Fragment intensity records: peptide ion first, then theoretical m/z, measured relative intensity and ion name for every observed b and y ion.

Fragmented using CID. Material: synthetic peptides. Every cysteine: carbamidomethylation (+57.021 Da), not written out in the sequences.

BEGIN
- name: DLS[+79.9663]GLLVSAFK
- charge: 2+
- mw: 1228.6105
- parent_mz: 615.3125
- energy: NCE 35
# mass/charge	norm. int.	ion
229.118	40	b2+
294.181	50	y2+
365.218	50	y3+
396.117	30	b3+
452.250	460	y4+
453.138	90	b4+
551.319	200	y5+
557.799	80	y10++
566.222	999	b5+
664.403	260	y6+
679.306	50	b6+
777.487	20	y7+
778.375	60	b7+
834.508	60	y8+
865.407	10	b8+
1001.507	140	y9+
1083.512	20	b10+
END

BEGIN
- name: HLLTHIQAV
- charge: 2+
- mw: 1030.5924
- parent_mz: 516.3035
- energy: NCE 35
# mass/charge	norm. int.	ion
251.150	150	b2+
301.674	50	b5++
317.182	40	y3+
358.216	70	b6++
364.234	20	b3+
422.245	969	b7++
430.266	30	y4+
457.764	999	b8++
465.282	30	b4+
567.325	20	y5+
602.341	110	b5+
668.373	40	y6+
715.425	210	b6+
781.457	170	y7+
843.484	30	b7+
894.541	50	y8+
END

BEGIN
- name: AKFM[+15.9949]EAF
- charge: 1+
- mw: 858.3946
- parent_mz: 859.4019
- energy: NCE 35
# mass/charge	norm. int.	ion
347.208	30	b3+
366.166	30	y3+
494.243	100	b4+
513.201	70	y4+
623.286	330	b5+
660.270	150	y5+
694.323	999	b6+
788.365	20	y6+
END

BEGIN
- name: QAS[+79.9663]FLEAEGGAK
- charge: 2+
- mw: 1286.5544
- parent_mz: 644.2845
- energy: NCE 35
# mass/charge	norm. int.	ion
200.103	20	b2+
218.150	40	y2+
275.171	40	y3+
331.161	40	y7++
332.193	380	y4+
367.101	70	b3+
387.703	70	y8++
461.235	310	y5+
514.170	80	b4+
532.273	999	y6+
544.737	60	y10++
580.255	290	y11++
627.254	260	b5+
661.315	949	y7+
756.296	60	b6+
774.399	370	y8+
827.333	20	b7+
921.468	160	y9+
956.376	50	b8+
1070.419	10	b10+
1088.466	80	y10+
1141.456	40	b11+
1159.503	70	y11+
END

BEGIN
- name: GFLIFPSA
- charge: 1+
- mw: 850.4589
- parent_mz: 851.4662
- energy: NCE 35
# mass/charge	norm. int.	ion
274.140	30	y3+
318.181	30	b3+
421.208	200	y4+
431.265	70	b4+
534.292	40	y5+
578.334	999	b5+
647.376	40	y6+
675.386	50	b6+
762.419	130	b7+
794.445	30	y7+
END